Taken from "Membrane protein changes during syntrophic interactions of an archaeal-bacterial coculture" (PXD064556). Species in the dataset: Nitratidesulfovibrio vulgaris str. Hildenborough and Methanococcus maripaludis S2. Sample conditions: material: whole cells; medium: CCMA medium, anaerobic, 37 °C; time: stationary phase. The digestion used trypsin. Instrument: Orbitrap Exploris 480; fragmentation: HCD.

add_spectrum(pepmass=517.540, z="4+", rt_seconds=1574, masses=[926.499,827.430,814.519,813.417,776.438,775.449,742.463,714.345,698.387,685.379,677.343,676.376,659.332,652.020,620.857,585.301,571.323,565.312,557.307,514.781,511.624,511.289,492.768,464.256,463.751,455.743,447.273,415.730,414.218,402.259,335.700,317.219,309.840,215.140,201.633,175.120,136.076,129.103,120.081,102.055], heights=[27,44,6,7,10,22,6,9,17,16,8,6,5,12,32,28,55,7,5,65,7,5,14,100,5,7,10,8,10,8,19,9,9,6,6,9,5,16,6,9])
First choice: IGREEIEVITPAIEDARR [99%]
Modified residues: none
Intensity explained: 75%
Bonds covered: 10 of 17
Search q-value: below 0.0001
Taxon: Nitratidesulfovibrio vulgaris
Fragment annotation: imm E at 102.055; y1 at 175.120; y3^2 at 201.633; internal IT at 215.140; y8^3 at 309.840; y3 at 402.259; b7^2 at 414.218; y7^2 at 415.730; y8-17^2 at 455.743; b8^2 at 463.751; y8^2 at 464.256; b9-18^2 at 511.289; y9^2 at 514.781; a5 at 557.307; y10^2 at 571.323; b5 at 585.301; y11^2 at 620.857; y17^3 at 652.020; y12-18^2 at 676.376; y12^2 at 685.379; b6 at 698.387; b7 at 827.430; b8 at 926.499